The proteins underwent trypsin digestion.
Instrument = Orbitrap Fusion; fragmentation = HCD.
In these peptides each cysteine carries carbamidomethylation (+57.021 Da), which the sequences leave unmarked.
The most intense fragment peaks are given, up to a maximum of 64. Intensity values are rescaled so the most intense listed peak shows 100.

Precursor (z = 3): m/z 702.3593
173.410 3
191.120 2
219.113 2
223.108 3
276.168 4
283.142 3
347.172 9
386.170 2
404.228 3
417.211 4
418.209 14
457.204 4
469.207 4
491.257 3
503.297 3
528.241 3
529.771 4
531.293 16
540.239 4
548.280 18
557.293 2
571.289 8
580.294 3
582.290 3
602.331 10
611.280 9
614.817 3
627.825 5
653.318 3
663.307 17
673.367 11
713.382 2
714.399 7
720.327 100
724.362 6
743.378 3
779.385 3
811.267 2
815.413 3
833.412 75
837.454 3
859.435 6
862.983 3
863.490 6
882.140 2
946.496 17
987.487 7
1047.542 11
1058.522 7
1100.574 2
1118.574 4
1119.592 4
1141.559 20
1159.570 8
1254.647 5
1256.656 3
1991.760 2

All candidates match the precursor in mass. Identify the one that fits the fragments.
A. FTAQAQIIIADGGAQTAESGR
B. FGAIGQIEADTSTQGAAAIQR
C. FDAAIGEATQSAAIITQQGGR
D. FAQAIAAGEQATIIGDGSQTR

Selected: D, FAQAIAAGEQATIIGDGSQTR. Ion types: b and y; matched: 0 for A, 0 for B, 0 for C and 21 for D.

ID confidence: 99%
Identified fragments: 720.327: y7, 833.412: y8, 1141.559: b12-H2O, 548.280: y5, 663.307: y6, 946.496: y9, 531.293: b5, 418.209: b4, 1047.542: y10, 673.367: b7, 602.331: b6, 347.172: b3, 1159.570: b12, 1058.522: b11, 987.487: b10, 859.435: b9, 1254.647: b13-H2O, 1118.574: y11, 417.211: y8^2, 276.168: y2, 503.297: a5, 404.228: y3, 491.257: y4, 614.817: y12-H2O^2, 743.378: y15-H2O^2, 779.385: y16-NH3^2, 1100.574: y11-H2O, 219.113: b2, 386.170: internal-AGEQ, 191.120: a2